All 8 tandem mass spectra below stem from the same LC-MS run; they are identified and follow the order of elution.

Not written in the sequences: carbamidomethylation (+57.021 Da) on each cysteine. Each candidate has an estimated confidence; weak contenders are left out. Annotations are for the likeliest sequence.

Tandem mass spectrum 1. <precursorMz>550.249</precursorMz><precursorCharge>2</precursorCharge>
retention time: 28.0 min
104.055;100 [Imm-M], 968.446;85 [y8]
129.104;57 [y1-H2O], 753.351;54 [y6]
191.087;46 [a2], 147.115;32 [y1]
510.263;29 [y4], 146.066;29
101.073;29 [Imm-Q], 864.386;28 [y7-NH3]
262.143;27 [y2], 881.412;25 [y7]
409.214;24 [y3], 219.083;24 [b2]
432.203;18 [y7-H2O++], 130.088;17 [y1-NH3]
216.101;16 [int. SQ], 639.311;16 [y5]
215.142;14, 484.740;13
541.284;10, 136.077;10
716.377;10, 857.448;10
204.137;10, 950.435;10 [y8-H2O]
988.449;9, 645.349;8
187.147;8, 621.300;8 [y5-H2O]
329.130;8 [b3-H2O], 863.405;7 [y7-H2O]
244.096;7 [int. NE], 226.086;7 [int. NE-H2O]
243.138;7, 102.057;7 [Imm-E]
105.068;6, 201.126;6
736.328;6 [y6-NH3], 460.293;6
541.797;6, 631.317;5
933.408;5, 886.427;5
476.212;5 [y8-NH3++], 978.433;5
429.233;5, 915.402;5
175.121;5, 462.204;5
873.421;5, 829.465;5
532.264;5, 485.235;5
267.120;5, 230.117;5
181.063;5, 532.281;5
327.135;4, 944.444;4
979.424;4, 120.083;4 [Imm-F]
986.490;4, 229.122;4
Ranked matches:
1. MSQNETFDK | confident, 99%

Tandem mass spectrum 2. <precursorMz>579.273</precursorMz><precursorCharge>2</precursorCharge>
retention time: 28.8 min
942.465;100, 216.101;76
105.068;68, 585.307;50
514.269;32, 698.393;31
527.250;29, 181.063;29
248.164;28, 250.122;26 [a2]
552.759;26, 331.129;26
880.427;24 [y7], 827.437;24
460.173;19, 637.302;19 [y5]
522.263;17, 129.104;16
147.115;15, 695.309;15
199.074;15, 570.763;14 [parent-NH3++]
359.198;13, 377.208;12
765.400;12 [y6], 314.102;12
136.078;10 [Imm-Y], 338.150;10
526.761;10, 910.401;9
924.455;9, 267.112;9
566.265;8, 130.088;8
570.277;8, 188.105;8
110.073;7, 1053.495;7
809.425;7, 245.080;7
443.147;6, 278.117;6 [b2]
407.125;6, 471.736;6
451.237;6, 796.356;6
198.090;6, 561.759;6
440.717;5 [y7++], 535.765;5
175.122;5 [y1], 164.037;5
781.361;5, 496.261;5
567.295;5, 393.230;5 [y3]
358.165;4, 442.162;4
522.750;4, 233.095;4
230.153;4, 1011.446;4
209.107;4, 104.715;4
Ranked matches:
1. NYDKDEFAR | probable, 90%

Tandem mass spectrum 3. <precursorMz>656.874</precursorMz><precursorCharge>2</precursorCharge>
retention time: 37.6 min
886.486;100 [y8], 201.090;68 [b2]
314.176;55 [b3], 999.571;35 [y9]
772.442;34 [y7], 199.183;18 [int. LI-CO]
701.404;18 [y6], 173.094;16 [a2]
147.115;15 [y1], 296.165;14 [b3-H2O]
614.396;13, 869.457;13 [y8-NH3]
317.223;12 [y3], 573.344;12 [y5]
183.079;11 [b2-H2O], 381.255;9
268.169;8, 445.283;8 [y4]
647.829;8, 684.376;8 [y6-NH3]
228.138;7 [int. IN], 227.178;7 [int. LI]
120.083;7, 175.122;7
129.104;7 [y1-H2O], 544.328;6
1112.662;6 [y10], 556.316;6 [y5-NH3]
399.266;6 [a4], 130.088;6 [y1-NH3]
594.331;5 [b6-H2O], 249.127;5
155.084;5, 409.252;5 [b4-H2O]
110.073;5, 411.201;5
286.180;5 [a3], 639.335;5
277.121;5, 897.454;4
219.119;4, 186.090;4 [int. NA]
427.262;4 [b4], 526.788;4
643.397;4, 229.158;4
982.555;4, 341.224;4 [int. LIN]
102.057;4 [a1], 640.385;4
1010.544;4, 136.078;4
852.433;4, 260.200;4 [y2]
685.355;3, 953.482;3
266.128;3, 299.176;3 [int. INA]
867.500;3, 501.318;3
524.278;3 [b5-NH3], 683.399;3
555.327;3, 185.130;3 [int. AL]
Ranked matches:
1. EALINAQQQGIK | confident, 99%

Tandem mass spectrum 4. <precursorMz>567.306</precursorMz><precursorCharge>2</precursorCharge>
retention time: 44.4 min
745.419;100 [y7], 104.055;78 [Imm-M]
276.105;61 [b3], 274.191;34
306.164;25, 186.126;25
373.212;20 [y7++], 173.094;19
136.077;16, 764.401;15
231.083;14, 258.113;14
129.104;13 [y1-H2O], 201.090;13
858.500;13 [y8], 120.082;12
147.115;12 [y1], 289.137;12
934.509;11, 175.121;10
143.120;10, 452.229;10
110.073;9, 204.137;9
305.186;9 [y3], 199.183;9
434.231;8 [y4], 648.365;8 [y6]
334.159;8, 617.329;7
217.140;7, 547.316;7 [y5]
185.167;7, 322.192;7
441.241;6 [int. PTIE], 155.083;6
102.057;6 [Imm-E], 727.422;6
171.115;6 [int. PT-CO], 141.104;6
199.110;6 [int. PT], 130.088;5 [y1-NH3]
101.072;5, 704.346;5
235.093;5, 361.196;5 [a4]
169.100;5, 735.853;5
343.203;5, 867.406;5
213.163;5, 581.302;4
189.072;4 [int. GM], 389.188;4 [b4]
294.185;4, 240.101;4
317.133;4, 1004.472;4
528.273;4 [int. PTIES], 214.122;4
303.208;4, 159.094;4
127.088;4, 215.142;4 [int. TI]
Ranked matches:
1. SGMLPTIESAK | confident, 99%

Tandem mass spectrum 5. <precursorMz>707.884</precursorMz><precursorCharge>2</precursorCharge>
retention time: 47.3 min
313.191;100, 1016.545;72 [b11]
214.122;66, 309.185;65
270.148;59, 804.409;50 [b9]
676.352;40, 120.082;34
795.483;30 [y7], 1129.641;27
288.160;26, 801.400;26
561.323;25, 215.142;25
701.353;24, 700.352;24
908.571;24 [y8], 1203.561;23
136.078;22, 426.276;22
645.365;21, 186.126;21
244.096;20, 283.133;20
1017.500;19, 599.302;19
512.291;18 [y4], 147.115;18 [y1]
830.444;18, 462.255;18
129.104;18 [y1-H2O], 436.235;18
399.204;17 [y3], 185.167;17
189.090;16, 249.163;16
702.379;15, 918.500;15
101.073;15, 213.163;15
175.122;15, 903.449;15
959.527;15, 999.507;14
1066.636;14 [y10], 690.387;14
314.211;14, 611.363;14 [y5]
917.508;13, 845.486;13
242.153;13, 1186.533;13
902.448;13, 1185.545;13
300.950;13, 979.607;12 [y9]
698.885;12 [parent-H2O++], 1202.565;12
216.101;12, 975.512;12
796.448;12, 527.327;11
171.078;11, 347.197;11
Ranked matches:
1. GSGM(ox)SALALVLHDK | confident, 99%

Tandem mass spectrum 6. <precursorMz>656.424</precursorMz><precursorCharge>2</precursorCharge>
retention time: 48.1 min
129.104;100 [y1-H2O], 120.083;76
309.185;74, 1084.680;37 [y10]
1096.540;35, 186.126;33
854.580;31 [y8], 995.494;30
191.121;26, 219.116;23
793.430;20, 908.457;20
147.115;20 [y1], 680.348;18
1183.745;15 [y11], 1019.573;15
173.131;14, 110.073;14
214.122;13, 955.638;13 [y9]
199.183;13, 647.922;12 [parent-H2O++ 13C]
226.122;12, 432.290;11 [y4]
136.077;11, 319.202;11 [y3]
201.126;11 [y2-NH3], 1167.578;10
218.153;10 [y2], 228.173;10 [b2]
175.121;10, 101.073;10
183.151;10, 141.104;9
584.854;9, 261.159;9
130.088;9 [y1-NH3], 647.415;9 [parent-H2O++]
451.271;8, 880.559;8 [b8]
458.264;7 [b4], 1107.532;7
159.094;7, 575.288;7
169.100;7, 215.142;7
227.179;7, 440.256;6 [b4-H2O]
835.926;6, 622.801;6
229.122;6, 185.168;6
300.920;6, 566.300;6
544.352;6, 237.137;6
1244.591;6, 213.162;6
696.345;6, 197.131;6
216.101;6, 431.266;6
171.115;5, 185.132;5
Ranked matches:
1. KVETPVLILTAK | confident, 99%

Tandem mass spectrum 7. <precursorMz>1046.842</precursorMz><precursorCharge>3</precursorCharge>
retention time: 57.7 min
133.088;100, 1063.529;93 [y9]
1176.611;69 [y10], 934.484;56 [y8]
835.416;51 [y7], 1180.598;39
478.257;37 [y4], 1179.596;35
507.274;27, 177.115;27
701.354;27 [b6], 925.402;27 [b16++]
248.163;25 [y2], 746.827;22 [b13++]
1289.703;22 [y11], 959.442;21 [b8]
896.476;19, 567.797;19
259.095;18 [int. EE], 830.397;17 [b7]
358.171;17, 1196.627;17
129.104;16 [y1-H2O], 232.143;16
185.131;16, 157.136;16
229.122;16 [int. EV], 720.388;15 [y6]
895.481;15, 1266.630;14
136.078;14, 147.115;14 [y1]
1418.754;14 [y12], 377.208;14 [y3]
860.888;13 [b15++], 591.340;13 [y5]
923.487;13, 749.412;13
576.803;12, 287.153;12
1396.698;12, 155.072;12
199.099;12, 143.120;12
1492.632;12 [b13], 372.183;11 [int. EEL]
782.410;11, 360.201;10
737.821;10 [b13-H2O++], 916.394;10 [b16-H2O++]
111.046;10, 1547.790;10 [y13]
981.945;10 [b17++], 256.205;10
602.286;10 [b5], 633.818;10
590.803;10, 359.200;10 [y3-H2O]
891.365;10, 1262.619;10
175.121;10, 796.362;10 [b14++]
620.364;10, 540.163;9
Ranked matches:
1. NKTEEVEESTDTEVEELIEVDELTETK | confident, 99%

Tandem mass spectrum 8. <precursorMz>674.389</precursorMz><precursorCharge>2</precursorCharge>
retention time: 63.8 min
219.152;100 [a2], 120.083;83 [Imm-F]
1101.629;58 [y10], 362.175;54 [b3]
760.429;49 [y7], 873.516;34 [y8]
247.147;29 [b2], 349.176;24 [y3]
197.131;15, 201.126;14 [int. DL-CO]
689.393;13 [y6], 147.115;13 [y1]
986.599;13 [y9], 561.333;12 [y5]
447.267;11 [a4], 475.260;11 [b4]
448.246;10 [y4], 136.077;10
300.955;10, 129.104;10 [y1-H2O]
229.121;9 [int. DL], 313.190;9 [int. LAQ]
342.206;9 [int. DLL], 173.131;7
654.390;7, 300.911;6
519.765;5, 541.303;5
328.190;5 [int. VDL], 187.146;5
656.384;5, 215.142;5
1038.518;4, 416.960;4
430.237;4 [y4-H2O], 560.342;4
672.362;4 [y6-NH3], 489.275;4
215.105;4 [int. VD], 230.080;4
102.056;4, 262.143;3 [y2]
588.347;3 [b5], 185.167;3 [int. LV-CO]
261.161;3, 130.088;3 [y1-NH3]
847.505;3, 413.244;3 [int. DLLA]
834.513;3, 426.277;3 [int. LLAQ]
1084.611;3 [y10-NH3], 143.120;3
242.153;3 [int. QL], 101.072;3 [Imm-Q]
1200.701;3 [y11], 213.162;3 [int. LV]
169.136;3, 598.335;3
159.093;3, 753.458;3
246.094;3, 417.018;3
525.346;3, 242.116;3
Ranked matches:
1. FVDLLAQLVSDK | confident, 99%

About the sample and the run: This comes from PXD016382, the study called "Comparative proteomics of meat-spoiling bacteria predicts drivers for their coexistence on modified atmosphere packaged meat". The sample: material: bacterial cells; medium: meat simulation medium; time: exponential growth phase. Peptides were produced with trypsin as the protease. Spectra were acquired by HCD fragmentation; the instrument was Q Exactive HF-X.